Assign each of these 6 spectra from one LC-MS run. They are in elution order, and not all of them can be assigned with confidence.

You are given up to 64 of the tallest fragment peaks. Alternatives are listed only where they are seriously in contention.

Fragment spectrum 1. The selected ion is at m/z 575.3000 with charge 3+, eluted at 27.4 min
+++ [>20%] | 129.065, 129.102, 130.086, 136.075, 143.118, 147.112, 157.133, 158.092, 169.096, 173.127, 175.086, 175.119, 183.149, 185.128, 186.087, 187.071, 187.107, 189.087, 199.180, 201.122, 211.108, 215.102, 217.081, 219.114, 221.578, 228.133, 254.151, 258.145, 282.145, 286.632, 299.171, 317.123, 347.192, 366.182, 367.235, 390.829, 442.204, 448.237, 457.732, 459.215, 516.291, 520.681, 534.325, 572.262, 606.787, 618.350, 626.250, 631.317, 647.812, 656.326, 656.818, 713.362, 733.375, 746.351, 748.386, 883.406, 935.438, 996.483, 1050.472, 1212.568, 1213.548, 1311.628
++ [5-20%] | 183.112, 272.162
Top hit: INAIVTDLHDDNGAVR selected as M+1
Estimated confidence: secure
Theoretical neutral mass: 1721.8697 Da | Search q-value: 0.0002
Labelled peaks: 883.406 -> y8, 746.351 -> y7, 299.171 -> b3, 1212.568 -> y11, 606.787 -> y11²⁺, 228.133 -> b2, 175.119 -> y1, 656.326 -> y12²⁺, 442.204 -> y8²⁺, 1311.628 -> y12, 516.291 -> y5, 211.108 -> b2-NH3, 631.317 -> y6, 996.483 -> y9, 748.386 -> y14²⁺, 282.145 -> b3-NH3, 647.812 -> y12-NH3²⁺, 158.092 -> y1-NH3

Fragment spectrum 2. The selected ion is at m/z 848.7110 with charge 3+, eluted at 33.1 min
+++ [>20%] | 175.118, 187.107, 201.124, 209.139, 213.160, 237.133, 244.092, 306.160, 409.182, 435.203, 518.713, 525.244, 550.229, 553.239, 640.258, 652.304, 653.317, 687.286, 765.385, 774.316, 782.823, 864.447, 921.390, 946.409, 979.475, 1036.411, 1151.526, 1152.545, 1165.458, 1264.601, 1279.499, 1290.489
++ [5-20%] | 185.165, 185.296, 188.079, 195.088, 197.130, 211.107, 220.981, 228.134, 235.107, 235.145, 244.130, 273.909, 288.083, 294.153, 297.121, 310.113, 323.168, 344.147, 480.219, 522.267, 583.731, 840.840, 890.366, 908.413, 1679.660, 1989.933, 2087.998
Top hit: TAAN[+0.9840]GHVIVDGDINEDFSHDEMR selected as M+1
Estimated confidence: probable
Theoretical neutral mass: 2542.1030 Da
Labelled peaks: 1151.526 -> b12, 774.316 -> y6, 1279.499 -> y10, 921.390 -> y7, 652.304 -> b7, 1036.411 -> y8, 306.160 -> y2, 687.286 -> y5, 550.229 -> y4, 979.475 -> b10, 946.409 -> y16²⁺, 765.385 -> b8, 435.203 -> y3, 553.239 -> b6, 1165.458 -> y9, 525.244 -> a6, 640.258 -> y10²⁺, 518.713 -> y8²⁺, 244.092 -> int(NE), 864.447 -> b9, 782.823 -> y13²⁺, 175.118 -> y1, 409.182 -> int(N[+0.9840]GHV), 209.139 -> int(HV-CO), 213.160 -> int(VI), 1264.601 -> b13, 237.133 -> int(HV), 1679.660 -> y14, 344.147 -> y5²⁺, 310.113 -> int(N[+0.9840]GH), 244.130 -> b3, 195.088 -> int(GH), 228.134 -> int(IN), 288.083 -> int(DGD), 235.107 -> int(FS), 185.165 -> int(VI-CO)

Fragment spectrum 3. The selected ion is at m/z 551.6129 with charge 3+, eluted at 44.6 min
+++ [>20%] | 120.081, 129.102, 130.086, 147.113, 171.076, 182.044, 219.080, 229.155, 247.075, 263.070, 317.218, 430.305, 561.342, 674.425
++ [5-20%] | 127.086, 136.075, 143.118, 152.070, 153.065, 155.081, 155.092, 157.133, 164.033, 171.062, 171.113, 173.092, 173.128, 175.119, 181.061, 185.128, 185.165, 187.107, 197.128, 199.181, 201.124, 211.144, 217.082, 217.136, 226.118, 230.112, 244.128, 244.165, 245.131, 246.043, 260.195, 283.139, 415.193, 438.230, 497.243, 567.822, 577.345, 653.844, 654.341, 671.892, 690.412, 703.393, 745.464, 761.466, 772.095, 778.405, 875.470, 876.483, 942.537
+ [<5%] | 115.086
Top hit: DMVGDKNM[+15.9949]ALMLGIK selected as M+1
Estimated confidence: secure
Theoretical neutral mass: 1650.8143 Da | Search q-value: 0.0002
Labelled peaks: 219.080 -> a2, 129.102 -> y1-H2O, 247.075 -> b2, 147.113 -> y1, 317.218 -> y3, 430.305 -> y4, 674.425 -> y6, 130.086 -> y1-NH3, 561.342 -> y5, 745.464 -> y7, 654.341 -> y12²⁺ iso1, 653.844 -> y12²⁺, 567.822 -> y10²⁺, 875.470 -> y8-NH3, 415.193 -> int(GDKN), 260.195 -> y2

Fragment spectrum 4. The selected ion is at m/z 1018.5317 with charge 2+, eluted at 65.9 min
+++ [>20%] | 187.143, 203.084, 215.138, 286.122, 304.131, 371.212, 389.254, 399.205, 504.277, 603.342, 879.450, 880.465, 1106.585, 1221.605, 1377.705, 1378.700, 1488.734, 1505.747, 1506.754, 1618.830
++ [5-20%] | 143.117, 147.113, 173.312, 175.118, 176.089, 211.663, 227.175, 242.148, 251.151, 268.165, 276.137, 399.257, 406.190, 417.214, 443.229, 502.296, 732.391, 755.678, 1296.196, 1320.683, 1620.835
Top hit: MATILQGVDNIFEVDTIR selected as M+1
Estimated confidence: secure
Theoretical neutral mass: 2034.0456 Da | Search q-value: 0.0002
Labelled peaks: 1378.700 -> y12 iso1, 1377.705 -> y12, 1221.605 -> y10, 304.131 -> b3, 1488.734 -> y13-NH3, 1618.830 -> y14, 1506.754 -> y13 iso1, 286.122 -> b3-H2O, 1106.585 -> y9, 399.205 -> b4-H2O, 879.450 -> y7, 1505.747 -> y13, 504.277 -> y4, 389.254 -> y3, 187.143 -> int(TI-CO), 215.138 -> int(TI), 203.084 -> b2, 603.342 -> y5, 1320.683 -> y11, 175.118 -> y1, 242.148 -> int(LQ), 732.391 -> y6, 417.214 -> b4, 399.257 -> int(ATIL), 276.137 -> a3, 227.175 -> int(IL)

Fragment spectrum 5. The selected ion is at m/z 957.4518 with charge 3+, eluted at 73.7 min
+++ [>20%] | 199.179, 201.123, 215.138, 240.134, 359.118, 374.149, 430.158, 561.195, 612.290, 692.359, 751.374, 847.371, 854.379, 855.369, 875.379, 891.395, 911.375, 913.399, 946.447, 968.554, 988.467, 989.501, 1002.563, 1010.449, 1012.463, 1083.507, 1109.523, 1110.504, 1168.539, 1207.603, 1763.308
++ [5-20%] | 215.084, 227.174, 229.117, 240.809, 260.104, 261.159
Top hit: C[+57.0215]VNLAADMIMAGDADVLVVGGM[+15.9949]ENMTR selected as M+1
Estimated confidence: uncertain
Next best: C[+57.0215]VNLAADMIMAGDADVLVVGGMENM[+15.9949]TR selected as M+1 (outside chance)
Labelled peaks (top candidate): 911.375 -> y8, 1010.449 -> y9, 1109.523 -> y10, 847.371 -> y8-CH4SO, 946.447 -> y9-CH4SO, 988.467 -> b9, 612.290 -> b6-NH3, 875.379 -> b8, 374.149 -> b3, 359.118 -> int(GDAD), 260.104 -> b2

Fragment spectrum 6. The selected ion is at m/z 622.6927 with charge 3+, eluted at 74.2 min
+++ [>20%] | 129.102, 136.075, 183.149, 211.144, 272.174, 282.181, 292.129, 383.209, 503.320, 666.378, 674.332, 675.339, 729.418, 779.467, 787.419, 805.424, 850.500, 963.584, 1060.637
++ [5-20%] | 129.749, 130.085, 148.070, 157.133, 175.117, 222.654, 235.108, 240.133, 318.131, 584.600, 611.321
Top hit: YQWLTIPLALYGTVVK selected as M+1
Estimated confidence: probable
Theoretical neutral mass: 1864.0499 Da | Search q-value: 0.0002
Labelled peaks: 666.378 -> y6, 850.500 -> y8, 136.075 -> Imm-Y, 292.129 -> b2, 183.149 -> int(IP-CO), 779.467 -> y7, 503.320 -> y5, 1060.637 -> y10, 129.102 -> y1-H2O, 211.144 -> int(IP), 787.419 -> b6-H2O, 282.181 -> int(PLA), 805.424 -> b6, 963.584 -> y9, 675.339 -> b5-H2O iso1, 674.332 -> b5-H2O, 130.085 -> y1-NH3

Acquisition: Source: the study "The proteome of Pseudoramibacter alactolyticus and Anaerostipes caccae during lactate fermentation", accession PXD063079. Organisms in this study: Anaerostipes caccae and Pseudoramibacter alactolyticus. Sample details: material: cells; time: mid-exponential phase. The peptides result from digestion with trypsin. How were the spectra acquired? On Q Exactive, using HCD.